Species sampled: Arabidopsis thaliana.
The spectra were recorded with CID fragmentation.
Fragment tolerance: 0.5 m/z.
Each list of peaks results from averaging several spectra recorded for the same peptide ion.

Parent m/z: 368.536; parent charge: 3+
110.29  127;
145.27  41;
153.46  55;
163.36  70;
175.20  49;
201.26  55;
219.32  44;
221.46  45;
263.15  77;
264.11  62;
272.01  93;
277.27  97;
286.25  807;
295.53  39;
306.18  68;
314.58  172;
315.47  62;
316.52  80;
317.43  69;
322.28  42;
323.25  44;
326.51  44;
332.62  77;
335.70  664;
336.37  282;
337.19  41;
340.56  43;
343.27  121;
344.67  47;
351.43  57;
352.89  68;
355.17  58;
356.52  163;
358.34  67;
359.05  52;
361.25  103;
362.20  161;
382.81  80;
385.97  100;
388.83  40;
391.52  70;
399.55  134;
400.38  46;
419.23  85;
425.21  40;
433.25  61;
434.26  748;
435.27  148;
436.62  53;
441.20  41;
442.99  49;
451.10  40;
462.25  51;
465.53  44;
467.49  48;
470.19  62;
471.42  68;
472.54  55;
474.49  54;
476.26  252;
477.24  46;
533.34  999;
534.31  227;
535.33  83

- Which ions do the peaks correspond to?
  imm(H) (110.29), y1 (175.20), b2(2+) (286.25), y2 (306.18), b3(2+) (314.58), y6(2+) (335.70), b4(2+) (343.27), y3 (419.23), b1 (434.26), b1 isotope (435.27), y4 (476.26), y4 isotope (477.24), y5 (533.34), y5 isotope (534.31)

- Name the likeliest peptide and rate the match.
  (itraq8)-EHGGIMR [99%]